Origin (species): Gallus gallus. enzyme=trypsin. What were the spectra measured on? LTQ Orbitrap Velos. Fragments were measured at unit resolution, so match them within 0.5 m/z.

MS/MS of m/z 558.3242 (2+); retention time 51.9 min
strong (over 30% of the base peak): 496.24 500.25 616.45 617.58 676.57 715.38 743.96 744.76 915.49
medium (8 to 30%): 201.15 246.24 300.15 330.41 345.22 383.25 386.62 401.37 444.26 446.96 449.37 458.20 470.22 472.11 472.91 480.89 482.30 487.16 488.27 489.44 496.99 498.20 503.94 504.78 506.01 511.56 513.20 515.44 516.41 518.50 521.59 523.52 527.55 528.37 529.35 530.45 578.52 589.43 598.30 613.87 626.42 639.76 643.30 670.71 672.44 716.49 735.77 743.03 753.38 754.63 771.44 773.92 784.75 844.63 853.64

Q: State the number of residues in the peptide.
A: 11 residues.

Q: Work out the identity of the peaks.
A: 246.24 y2 +AR; 345.22 y3 +V; 444.26 y4 +V; 616.45 y6 +AT; 715.38 y7 +V; 915.49 y9 +AE; 458.20 y9++; 201.15 b2 +SL; 500.25 b5 +AEV; 672.44 b7 +AT; 771.44 b8 +V; 383.25 b4-H2O; 482.30 b5-H2O; 753.38 b8-H2O; 617.58 y6 iso1; 716.49 y7 iso1

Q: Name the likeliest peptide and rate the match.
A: SLAEVATVVAR, probability 0.99

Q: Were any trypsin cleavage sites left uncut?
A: None were missed.

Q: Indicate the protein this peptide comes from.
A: Nicastrin (NCSTN, A0A8V1A555), residues 504 to 514 (other genes whose proteins hold it: 1).

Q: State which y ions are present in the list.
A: y2, y3, y4, y6, y7 and y9.

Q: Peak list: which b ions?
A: b2, b5, b7 and b8.